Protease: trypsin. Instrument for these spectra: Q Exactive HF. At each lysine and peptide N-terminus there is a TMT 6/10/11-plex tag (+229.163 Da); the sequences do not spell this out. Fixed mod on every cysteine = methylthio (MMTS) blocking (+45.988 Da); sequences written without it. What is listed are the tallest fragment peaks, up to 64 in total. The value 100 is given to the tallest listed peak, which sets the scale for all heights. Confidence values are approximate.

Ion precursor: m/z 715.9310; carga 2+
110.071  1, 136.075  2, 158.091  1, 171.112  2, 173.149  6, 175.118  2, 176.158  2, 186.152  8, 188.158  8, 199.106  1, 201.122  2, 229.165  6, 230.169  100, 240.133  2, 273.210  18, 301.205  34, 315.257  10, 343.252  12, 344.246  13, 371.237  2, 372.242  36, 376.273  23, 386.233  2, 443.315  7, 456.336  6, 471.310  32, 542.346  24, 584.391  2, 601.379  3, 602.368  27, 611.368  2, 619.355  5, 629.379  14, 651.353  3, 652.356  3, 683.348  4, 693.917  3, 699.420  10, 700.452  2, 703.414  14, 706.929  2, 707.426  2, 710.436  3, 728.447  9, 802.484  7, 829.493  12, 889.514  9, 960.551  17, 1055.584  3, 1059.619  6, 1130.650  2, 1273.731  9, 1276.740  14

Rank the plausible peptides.
* AAVASVTPEK (99%)

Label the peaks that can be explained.
whole tag at 230.169; b2 at 372.242; b1 at 301.205; b3 at 471.310; y3 at 602.368; b4 at 542.346; y1 at 376.273; a1 at 273.210; y7 at 960.551; y4 at 703.414; b5 at 629.379; a2 at 344.246; b7 at 829.493; y6 at 889.514; b6 at 728.447; y5 at 802.484; a3 at 443.315; y8 at 1059.619; b6-H2O at 710.436; b9 at 1055.584; y9 at 1130.650; int(AV) at 171.112; b5-H2O at 611.368; precursor-H2O++ M+1 at 707.426; a6 at 700.452; precursor-H2O++ at 706.929; int(VT) at 201.122; int(TP) at 199.106

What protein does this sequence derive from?
Rho guanine nucleotide exchange factor 2 (Arhgef2, Q60875, Mus musculus), residues 789 to 798 (not unique: other genes encoding it, 1).

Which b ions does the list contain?
b1, b2, b3, b4, b5, b6, b7 and b9.

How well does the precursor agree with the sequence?
theoretical_mz=715.9346; error=-5.0 ppm.

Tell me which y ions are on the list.
y1, y3, y4, y5, y6, y7, y8 and y9.